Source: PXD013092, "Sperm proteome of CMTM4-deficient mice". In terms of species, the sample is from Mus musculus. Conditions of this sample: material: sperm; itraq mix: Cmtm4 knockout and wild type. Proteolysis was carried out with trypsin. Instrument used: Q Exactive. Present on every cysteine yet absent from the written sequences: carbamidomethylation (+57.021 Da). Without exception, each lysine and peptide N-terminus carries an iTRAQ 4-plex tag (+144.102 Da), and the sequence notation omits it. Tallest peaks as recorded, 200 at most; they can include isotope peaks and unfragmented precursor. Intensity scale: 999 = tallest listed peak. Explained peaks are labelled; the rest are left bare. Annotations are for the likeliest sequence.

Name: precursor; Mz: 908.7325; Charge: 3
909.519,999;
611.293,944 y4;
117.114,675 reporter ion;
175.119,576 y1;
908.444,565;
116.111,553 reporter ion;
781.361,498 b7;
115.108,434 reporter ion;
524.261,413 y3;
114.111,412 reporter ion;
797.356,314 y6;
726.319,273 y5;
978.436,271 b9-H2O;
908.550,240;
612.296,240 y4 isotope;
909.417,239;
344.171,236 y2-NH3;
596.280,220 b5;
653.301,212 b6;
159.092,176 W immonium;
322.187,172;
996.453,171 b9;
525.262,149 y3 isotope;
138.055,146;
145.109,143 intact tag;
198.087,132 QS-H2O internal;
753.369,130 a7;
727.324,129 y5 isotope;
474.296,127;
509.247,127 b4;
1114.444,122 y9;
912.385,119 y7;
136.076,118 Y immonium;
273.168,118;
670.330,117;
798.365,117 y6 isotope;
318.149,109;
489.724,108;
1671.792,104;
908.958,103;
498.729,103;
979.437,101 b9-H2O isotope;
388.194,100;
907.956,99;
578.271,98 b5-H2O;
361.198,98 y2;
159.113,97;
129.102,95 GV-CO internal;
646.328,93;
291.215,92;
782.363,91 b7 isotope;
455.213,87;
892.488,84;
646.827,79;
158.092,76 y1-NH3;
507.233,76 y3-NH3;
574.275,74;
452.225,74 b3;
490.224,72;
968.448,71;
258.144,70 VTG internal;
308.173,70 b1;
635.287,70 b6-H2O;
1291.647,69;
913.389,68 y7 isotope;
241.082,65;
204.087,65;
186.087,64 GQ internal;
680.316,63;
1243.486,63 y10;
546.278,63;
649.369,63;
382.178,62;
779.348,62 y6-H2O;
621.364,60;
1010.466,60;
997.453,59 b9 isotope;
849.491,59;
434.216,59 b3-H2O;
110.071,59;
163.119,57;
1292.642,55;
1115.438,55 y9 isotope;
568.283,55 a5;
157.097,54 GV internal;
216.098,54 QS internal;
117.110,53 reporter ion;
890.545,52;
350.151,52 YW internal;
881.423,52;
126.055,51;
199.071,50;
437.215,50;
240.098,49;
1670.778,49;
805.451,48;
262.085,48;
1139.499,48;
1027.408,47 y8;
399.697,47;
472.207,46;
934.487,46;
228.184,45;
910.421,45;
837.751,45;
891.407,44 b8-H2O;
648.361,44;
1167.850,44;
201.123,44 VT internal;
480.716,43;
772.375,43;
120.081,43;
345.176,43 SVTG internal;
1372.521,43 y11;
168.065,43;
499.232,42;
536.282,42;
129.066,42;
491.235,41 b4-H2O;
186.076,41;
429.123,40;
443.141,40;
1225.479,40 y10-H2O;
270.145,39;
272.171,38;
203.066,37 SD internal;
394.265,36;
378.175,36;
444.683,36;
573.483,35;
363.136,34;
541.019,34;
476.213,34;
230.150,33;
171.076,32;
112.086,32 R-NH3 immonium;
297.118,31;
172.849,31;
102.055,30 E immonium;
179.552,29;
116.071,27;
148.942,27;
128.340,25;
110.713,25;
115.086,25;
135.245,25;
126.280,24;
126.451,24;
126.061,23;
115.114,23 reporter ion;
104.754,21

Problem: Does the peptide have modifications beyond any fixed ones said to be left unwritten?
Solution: Yes, modified as follows: deamidation on N20.

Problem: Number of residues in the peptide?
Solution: 24 residues long.

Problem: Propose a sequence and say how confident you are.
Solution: YGSGSGQQSVTGVEESDDAN[+0.9840]SYWR
Assignment confidence: secure

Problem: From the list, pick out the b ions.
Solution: b1, b3, b4, b5, b6, b7 and b9.

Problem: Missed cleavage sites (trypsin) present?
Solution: Count: 0.

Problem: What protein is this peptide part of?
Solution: Stromal cell-derived factor 2-like protein 1 (Sdf2l1, Q9ESP1), residues 60 to 83.